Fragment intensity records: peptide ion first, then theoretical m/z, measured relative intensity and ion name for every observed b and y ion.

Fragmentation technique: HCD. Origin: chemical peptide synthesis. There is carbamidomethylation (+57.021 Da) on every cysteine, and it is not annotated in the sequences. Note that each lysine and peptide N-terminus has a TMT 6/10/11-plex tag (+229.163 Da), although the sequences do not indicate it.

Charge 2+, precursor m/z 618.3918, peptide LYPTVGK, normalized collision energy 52
343.254	999	b(1)
376.276	160	y(1)
433.297	420	y(2)
506.318	220	b(2)
532.366	190	y(3)
603.370	20	b(3)
633.413	100	y(4)
704.418	20	b(4)
730.466	110	y(5)

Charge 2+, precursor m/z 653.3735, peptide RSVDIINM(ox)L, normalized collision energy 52
132.102	20	y(1)
279.137	10	y(2)
344.203	999	b(4)++
386.271	60	b(1)
400.745	40	b(5)++
457.287	30	b(6)++
473.303	20	b(2)
572.372	30	b(3)
687.399	250	b(4)
800.483	20	b(5)

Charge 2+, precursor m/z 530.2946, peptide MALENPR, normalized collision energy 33
175.119	402	y(1)
272.172	569	y(2)
361.211	472	b(1)
386.215	874	y(3)
432.248	389	b(2)
515.257	111	y(4)
545.332	486	b(3)
628.341	153	y(5)
674.374	999	b(4)
699.378	444	y(6)
788.417	999	b(5)
885.470	83	b(6)

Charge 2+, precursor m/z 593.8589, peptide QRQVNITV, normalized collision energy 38
118.086	50	y(1)
219.134	270	y(2)
358.229	40	b(1)
371.232	80	b(4)++
428.254	999	b(5)++
484.796	360	b(6)++
514.330	60	b(2)
535.319	330	b(7)++
642.388	20	b(3)
741.457	30	b(4)
829.489	30	y(7)
855.500	210	b(5)
968.584	50	b(6)

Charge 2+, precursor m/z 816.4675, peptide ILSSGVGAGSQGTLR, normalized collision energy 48
175.119	789	y(1)
288.203	120	y(2)
343.254	999	b(1)
389.251	30	y(3)
446.272	80	y(4)
456.338	400	b(2)
543.370	210	b(3)
574.331	40	y(5)
630.402	150	b(4)
661.363	20	y(6)
687.424	380	b(5)
718.384	30	y(7)
786.492	100	b(6)
843.514	140	b(7)
846.443	40	y(9)
914.551	40	b(8)
1002.533	30	y(11)
1176.597	20	y(13)

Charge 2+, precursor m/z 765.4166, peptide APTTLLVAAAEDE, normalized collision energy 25
148.060	130	y(1)
263.087	521	y(2)
301.207	87	b(1)
392.130	261	y(3)
534.204	348	y(5)
600.355	87	b(4)
605.241	391	y(6)
704.310	87	y(7)
713.440	391	b(5)
826.524	782	b(6)
925.592	999	b(7)
996.629	782	b(8)
1067.666	608	b(9)
1138.703	348	b(10)
1267.746	87	b(11)

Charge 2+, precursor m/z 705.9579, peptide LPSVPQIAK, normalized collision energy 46
343.254	999	b(1)
376.276	490	y(1)
440.307	120	b(2)
447.313	579	y(2)
527.339	430	b(3)
560.397	350	y(3)
626.407	120	b(4)
688.456	100	y(4)
785.508	450	y(5)
851.519	20	b(6)
884.577	20	y(6)
971.609	10	y(7)
1068.661	30	y(8)

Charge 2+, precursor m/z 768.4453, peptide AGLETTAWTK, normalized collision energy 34
301.207	769	b(1)
358.229	539	b(2)
376.276	989	y(1)
471.313	679	b(3)
477.323	999	y(2)
600.355	929	b(4)
663.403	889	y(3)
701.403	470	b(5)
734.440	569	y(4)
802.451	589	b(6)
835.488	410	y(5)
873.488	789	b(7)
936.535	569	y(6)
1059.567	390	b(8)
1065.578	380	y(7)
1160.615	230	b(9)
1178.662	230	y(8)
1235.683	410	y(9)

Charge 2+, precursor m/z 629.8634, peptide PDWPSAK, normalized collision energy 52
327.223	30	b(1)
376.276	210	y(1)
442.250	999	b(2)
447.313	110	y(2)
534.345	70	y(3)
628.329	30	b(3)
631.398	150	y(4)
817.477	10	y(5)